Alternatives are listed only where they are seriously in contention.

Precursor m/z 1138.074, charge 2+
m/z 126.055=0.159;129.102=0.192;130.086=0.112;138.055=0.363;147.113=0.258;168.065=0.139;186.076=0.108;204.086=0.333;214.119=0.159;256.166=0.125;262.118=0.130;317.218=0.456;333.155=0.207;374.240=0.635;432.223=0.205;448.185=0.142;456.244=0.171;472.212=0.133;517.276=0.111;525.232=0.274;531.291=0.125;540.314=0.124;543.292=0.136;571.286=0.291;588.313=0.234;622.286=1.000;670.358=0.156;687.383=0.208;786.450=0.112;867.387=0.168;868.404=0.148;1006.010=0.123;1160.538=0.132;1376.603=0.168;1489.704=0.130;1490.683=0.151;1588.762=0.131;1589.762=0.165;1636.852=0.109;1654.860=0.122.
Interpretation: GVVNFAVVITDGHVTGSPC(triox)GGIK (90%)
Monoisotopic mass: 2274.1314 Da | Bonds covered: 13 of 22 | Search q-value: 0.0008 | Taxon: Mus musculus | Precursor neutral mass: 2274.133 Da | Stretches of unproven order: G1-V3, N4-F5, T10-D11, G12-V14, T15-S17, G21-I22
Peak labels:
147.113: y1 +K
317.218: y3 +GI
374.240: y4 +G
525.232: y5 +C(triox)
622.286: y6 +P
867.387: y9 +TGS
1160.538: y12 +GHV
1376.603: y14 +TD
1489.704: y15 +I
1588.762: y16 +V
256.166: b3 +GVV
517.276: b5 +NF
588.313: b6 +A
687.383: b7 +V
786.450: b8 +V
130.086: y1-NH3
571.286: b6-NH3
670.358: b7-NH3
129.102: a2
214.119: internal VN
262.118: internal NF
333.155: internal NFA
432.223: internal VNFA
1589.762: y16 13C

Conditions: The sample was prepared from Mus musculus. The sample: genotype: wild type; material: bladder; extract: integral membrane fraction (carbonate-extracted); time: adult. Digestion was done with trypsin.